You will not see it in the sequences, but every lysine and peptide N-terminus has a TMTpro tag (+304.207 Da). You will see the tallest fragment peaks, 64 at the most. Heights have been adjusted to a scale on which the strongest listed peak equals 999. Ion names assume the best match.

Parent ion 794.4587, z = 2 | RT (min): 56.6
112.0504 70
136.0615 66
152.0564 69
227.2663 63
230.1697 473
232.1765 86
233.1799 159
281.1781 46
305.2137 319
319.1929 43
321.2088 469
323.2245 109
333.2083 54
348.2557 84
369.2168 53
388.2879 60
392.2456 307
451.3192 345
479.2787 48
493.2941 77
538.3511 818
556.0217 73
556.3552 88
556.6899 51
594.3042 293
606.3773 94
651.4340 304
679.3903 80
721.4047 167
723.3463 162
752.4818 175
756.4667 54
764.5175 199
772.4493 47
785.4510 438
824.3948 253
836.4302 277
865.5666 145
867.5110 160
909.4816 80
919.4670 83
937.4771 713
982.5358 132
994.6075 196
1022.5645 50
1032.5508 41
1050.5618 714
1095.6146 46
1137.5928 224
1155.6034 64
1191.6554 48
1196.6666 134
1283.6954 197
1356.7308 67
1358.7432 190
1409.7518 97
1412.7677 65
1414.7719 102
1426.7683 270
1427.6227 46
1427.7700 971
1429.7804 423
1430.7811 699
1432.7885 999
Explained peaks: whole tag 305.2137; b1 392.2456; y1 451.3192; b2 493.2941; y2 538.3511; b3 606.3773; y3 651.4340; b4 721.4047; y4 752.4818; precursor-H2O 2+ 785.4510; b5 836.4302; y5 867.5110; a6 909.4816; b6-H2O 919.4670; b6 937.4771; y6 982.5358; a7 1022.5645; b7-H2O 1032.5508; b7 1050.5618; y7 1095.6146; b8 1137.5928; y8 1196.6666
What it could be:
  STIDDTISK - very strong, 99%
Modifications: only the fixed ones; Molecular formula: C56[13C]14H120N12[15N]4O24; Monoisotopic mass: 1586.9012 Da; Explained intensity: 42%; Bonds covered: 8 of 8; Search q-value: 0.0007; Protein's organism: Homo sapiens; Observed mass: 1586.903 Da

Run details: Material from Homo sapiens was analysed. Sample conditions: strain: SK-MEL-28; material: melanoma cells. The protease used was trypsin. Mass spectrometer Orbitrap Exploris 480, fragmentation HCD.